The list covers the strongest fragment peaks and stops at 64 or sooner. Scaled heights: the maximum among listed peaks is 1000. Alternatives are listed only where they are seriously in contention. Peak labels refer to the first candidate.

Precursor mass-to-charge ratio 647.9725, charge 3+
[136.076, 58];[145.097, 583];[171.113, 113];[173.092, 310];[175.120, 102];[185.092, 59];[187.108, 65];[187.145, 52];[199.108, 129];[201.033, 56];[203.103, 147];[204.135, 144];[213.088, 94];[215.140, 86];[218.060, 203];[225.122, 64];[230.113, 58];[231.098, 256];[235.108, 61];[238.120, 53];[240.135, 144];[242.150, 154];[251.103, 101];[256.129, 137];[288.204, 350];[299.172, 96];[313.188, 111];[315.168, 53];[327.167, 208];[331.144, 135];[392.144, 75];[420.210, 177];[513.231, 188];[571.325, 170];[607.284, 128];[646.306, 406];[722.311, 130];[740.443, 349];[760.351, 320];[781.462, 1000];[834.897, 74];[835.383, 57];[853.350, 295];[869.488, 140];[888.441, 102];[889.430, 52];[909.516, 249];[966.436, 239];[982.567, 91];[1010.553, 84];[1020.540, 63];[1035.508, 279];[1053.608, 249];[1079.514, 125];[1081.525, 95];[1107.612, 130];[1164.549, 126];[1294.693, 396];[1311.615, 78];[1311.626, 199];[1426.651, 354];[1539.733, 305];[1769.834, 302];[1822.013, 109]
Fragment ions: 204.135: y1 +K[+57.0215], 420.210: y3 +SE, 646.306: y5 +PE, 760.351: y6 +N, 888.441: y7 +K, 1035.508: y8 +F, 1164.549: y9 +E, 1311.626: y10 +F, 1426.651: y11 +D, 1539.733: y12 +I, 834.897: y13^2 +E, 1769.834: y14 +T, 173.092: b2 +TA, 187.108: y1-NH3, 315.168: y2-H2O, 256.129: b3-H2O, 145.097: a2, 392.144: int(DFE)
Call: TATEIDFEFKNPESEK[+57.0215] (confidence 75%); another sequence or form (confidence 25%)
Measured neutral mass: 1940.896 Da

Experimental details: Taxon: Sordaria macrospora. Conditions of this sample: material: mycelium; medium: Sordaria Westergaard's medium with 50 nM biotin and 40 mg/L arginine; time: 4 days growth; treatment: biotin boost 10 µM, 30 min; extract: biotin affinity purification (Strep-Tactin). Enzyme: trypsin. The mass spectrometer was Q Exactive HF. These are deconvoluted peaks, so an ion of higher charge, the precursor included, can appear at its 1+ m/z.